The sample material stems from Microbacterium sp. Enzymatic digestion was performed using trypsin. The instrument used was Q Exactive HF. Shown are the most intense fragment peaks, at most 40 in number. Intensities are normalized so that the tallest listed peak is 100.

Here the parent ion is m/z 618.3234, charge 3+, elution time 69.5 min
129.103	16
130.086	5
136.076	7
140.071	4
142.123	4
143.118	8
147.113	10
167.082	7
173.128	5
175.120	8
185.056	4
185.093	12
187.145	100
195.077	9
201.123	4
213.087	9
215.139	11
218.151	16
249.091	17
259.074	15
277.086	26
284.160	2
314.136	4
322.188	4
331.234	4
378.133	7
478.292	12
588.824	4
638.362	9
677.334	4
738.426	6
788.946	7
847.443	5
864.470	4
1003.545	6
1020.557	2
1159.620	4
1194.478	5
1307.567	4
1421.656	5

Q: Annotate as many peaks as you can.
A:
175.120 → y1 +R
322.188 → y2 +F
478.292 → y3 +R
864.470 → y7
1020.557 → y9 +GV
588.824 → y11 2+ +GV
638.362 → y12 2+ +V
738.426 → y14 2+ +SI
788.946 → y15 2+ +T
277.086 → b2 +M[+15.9949]E
378.133 → b3 +T
1159.620 → b12
677.334 → y5-NH3
847.443 → y7-NH3
1003.545 → y9-NH3
213.087 → b2-CH4SO
259.074 → b2-H2O
314.136 → b3-CH4SO
249.091 → a2

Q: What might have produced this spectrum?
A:
1. M[+15.9949]ETSIVGVGVGITDRFR, 0.99